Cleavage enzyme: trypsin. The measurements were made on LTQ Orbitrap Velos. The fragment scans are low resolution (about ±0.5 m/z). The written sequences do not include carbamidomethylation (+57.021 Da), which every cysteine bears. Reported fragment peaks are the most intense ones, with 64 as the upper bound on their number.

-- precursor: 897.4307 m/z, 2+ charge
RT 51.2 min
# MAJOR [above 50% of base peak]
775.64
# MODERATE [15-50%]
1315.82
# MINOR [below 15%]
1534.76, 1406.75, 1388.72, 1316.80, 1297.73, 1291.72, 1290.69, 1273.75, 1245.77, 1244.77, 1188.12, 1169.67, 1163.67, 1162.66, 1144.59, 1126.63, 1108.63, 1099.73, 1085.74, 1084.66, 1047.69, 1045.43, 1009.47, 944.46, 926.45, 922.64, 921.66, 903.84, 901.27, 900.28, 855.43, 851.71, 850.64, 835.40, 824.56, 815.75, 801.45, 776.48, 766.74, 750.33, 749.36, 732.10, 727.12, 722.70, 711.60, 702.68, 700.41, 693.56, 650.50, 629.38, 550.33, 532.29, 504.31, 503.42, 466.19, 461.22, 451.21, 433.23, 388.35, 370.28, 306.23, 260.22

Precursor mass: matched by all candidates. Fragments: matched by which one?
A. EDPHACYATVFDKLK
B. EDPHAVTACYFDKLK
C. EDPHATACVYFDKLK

A, peptide EDPHACYATVFDKLK. Totals of matched b and y ions: 21 for A, 15 for B and 15 for C.

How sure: 99%
Peak identities: 260.22 y2+, 388.35 y3+, 503.42 y4+, 650.50 y5+, 850.64 y7+, 921.66 y8+, 1084.66 y9+, 1244.77 y10+, 1315.82 y11+, 727.12 y12++, 775.64 y13++, 550.33 b5+, 944.46 b8+, 1045.43 b9+, 1144.59 b10+, 1291.72 b11+, 1406.75 b12+, 1534.76 b13+, 1297.73 y11-H2O+, 766.74 y13-H2O++, 461.22 b4-H2O+, 532.29 b5-H2O+, 855.43 b7-H2O+, 926.45 b8-H2O+, 1126.63 b10-H2O+, 1273.75 b11-H2O+, 1388.72 b12-H2O+, 451.21 a4+, 851.71 y7+ iso1, 922.64 y8+ iso1, 1085.74 y9+ iso1, 1245.77 y10+ iso1, 1316.80 y11+ iso1